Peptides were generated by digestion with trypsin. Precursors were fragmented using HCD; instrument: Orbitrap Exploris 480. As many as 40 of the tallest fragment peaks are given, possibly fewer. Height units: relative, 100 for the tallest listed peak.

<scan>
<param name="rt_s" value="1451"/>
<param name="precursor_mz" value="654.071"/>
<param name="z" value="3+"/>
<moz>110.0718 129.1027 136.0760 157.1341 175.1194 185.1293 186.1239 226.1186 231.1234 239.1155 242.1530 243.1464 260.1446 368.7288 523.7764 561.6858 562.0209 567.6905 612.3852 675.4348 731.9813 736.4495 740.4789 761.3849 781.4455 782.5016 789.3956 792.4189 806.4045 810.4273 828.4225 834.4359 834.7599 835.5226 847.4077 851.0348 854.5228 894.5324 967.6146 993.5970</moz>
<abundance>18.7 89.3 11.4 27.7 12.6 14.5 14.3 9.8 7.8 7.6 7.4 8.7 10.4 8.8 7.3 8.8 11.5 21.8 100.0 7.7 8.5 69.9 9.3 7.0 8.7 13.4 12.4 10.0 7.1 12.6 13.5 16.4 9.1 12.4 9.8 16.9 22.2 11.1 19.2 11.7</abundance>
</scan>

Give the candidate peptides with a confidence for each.
MKHTLAVLVLNKPGVLAR
Certainty: 0.99

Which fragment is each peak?
110.07 [imm. H] | 175.12 [y1] | 260.14 [b2] | 567.69 [y16+++] | 612.39 [y6] | 675.43 [y13++] | 731.98 [y14++] | 740.48 [y7] | 781.45 [b7] | 782.50 [y15++] | 851.03 [y16++] | 854.52 [y8] | 894.53 [b8] | 967.61 [y9] | 993.60 [b9]